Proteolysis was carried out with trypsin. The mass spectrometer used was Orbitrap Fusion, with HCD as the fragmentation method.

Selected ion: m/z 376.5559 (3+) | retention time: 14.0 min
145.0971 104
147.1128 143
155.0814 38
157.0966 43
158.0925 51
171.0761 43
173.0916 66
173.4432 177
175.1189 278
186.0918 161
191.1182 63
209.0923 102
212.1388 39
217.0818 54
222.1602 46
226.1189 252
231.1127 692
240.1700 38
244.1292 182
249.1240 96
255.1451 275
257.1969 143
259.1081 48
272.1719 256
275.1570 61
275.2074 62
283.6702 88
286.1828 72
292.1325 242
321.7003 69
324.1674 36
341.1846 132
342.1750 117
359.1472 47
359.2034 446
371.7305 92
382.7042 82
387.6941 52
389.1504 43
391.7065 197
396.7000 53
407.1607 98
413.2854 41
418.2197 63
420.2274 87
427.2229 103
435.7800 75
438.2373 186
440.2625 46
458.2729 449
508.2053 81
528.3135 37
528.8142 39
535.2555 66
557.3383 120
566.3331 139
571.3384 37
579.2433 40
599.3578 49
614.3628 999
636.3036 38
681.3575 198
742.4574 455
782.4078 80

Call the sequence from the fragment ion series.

Precursor m/z 376.5559 at 3+ works out to 1126.646 Da neutral mass.

We read the y series from the C-terminus, starting from water plus a proton (19.018):
y1 175.1189: +156.1011 = R
y2 272.1719: +97.0530 = P
y3 359.2034: +87.0315 = S
y4 458.2729: +99.0695 = V
y5 557.3383: +99.0654 = V
y6 614.3628: +57.0245 = G
y7 742.4574: +128.0946 = K
What remains between the final y ion and the whole peptide (MH+)? 385.20 = a stretch that the mass alone does not identify

Putting the steps together: <385.20>KGVVSPR. This is not a full sequence.

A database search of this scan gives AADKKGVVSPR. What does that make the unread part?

AADK weighs 385.196, for the gap of 385.20.
The peptide's calculated mass is 1126.646 Da.

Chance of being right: 99%
Peak annotations:
157.0966 → int(GV)
158.0925 → y1-NH3
175.1189 → y1
244.1292 → int(DK)
255.1451 → y2-NH3
257.1969 → int(KK)
272.1719 → y2
342.1750 → y3-NH3
359.2034 → y3
371.7305 → y7^2
413.2854 → int(KKGV)
435.7800 → y8^2
440.2625 → y4-H2O
458.2729 → y4
528.8142 → y10^2
557.3383 → y5
614.3628 → y6
742.4574 → y7